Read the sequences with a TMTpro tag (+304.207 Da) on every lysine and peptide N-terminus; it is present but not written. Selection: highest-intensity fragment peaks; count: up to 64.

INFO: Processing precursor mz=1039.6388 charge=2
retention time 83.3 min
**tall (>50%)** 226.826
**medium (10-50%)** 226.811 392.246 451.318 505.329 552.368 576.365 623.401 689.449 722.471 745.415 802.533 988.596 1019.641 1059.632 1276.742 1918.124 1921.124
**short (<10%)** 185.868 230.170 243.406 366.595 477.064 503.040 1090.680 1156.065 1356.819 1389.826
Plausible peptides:
#1 SIALIGEAPSIVATK [0.99]
Chemical formula: C82[13C]14H166N18[15N]4O27; Intensity explained: 59%; Bond coverage: 11 of 14; Source protein: Nitrogen assimilation regulatory protein NtrX (ntrX, Q6MIW1); Position in protein: 141-155; Organism: Bdellovibrio bacteriovorus; Neutral mass: 2077.263 Da; Residues whose order the peaks leave open: G6-E7, P9-I11
Annotated peaks:
451.318 → y_1 +K
552.368 → y_2 +T
623.401 → y_3 +A
722.471 → y_4 +V
1019.641 → y_7 +PSI
1090.680 → y_8 +A
1276.742 → y_10 +GE
1389.826 → y_11 +I
392.246 → b_1 +S
505.329 → b_2 +I
576.365 → b_3 +A
689.449 → b_4 +L
802.533 → b_5 +I
988.596 → b_7 +GE
1059.632 → b_8 +A

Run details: organism=Bdellovibrio bacteriovorus HD100. Sample details: strain: HD100 and K-12 MG1655; material: cell pellet; genotype: wild type; medium: Ca/HEPES buffer. The protease here was trypsin. Acquisition was done on Orbitrap Fusion Lumos.